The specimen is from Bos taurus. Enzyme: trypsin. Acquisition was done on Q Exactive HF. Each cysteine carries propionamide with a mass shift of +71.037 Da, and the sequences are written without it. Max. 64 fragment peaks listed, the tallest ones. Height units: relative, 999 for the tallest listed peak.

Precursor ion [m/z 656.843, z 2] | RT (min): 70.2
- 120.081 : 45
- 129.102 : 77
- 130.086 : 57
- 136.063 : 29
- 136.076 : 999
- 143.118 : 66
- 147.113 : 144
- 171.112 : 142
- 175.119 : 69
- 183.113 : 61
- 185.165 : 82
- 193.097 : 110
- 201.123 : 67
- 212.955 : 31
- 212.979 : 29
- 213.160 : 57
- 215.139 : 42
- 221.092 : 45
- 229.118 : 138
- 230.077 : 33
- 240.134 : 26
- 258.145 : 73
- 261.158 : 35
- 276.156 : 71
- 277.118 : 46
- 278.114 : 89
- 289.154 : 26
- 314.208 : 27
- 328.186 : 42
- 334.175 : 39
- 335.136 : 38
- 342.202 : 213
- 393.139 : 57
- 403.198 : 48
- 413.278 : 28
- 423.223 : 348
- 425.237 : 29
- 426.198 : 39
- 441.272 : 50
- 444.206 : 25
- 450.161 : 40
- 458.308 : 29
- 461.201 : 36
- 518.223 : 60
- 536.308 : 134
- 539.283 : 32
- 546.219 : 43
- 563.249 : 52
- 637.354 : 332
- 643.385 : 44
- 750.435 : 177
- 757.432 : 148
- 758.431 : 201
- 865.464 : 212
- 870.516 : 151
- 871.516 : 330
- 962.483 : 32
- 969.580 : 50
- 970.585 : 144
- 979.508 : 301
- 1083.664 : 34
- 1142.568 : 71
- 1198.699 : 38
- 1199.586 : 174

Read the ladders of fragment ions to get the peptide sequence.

The precursor at m/z 656.843, charge 2+, has a neutral mass of 1311.671 Da.

y series from the C-terminal end, starting value H2O + H+ (19.018):
y1 147.113: +128.095 = K
y2 276.156: +129.043 = E
y3 423.223: +147.067 = F
y4 536.308: +113.085 = L/I
y5 637.354: +101.046 = T
y6 750.435: +113.081 = L/I
y7 865.464: +115.029 = D
y8 979.508: +114.044 = N
y9 1142.568: +163.060 = Y
y10 1199.586: +57.018 = G
Gap from the last y ion to MH+: 113.09 = L/I

b ladder, read from the N-terminal end, beginning with a proton (1.007):
b2 171.112: +170.105 = a gap that may be A + V, or G + L/I (this step gives no order)
b3 334.175: +163.063 = Y
b5 563.249: +229.074 = a gap that may be D + N (this step gives no order)

Matched peptide: LGYNDITIFEK. Calculated mass: 1311.671 Da. The mass differences alone cannot distinguish L from I.

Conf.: confident
Fragment ions: Y immonium at 136.08, y3 at 423.22, y5 at 637.35, y8 at 979.51, y7 at 865.46, y6 at 750.44, y10 at 1199.59, y1 at 147.11, b2 at 171.11, y4 at 536.31, int(GY-CO) at 193.10, int(YN) at 278.11, y1-H2O at 129.10, y2-H2O at 258.15, y2 at 276.16, y9 at 1142.57, a2 at 143.12, int(YND) at 393.14, y1-NH3 at 130.09, b5 at 563.25, int(FE) at 277.12, int(GY) at 221.09, F immonium at 120.08, b5-NH3 at 546.22, int(IT) at 215.14, int(GYND) at 450.16, b3 at 334.18, int(GYN) at 335.14, int(IF) at 261.16, int(ND) at 230.08, y8-NH3 at 962.48, int(NDIT) at 444.21
Likely co-fragmented peptide: IDIVINNAGILR (2+), giving y1 at 175.12, b2 at 229.12, b3 at 342.20, b4 at 441.27, y4 at 458.31, y6 at 643.39, y7 at 757.43, y8 at 870.52, y9 at 969.58